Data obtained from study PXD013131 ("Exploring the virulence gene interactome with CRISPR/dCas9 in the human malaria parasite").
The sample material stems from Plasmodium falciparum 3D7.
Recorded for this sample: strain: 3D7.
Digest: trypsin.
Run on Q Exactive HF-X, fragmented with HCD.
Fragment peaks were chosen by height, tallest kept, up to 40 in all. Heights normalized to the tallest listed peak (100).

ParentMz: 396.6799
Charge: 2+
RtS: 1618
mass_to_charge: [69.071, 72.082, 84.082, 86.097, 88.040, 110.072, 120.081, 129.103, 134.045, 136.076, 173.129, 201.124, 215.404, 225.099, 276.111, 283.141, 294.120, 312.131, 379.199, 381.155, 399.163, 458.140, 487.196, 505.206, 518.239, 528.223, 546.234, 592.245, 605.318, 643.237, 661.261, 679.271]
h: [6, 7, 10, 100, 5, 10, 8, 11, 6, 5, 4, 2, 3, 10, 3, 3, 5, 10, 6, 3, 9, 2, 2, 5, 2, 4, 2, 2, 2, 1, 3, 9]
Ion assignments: 134.045: y1, 505.206: y4, 592.245: y5, 679.271: y6, 201.124: b2, 487.196: y4-H2O, 661.261: y6-H2O, 173.129: a2, 225.099: internal SH, 294.120: internal SSH-H2O, 312.131: internal SSH, 399.163: internal SSHS, 86.097: L/I immonium, 88.040: D immonium, 110.072: H immonium, 120.081: F immonium
Peptide: ISSHSFD
Estimated confidence: 98%
Modified residues: none | Formula: C34H49N9O13 | From protein: Autophagy-related protein 18 (PF3D7_1012900, Q8IJR6) | Position in protein: 374-380 | Protein's organism: Plasmodium falciparum | Order not fixed by the main ion series: H4-F6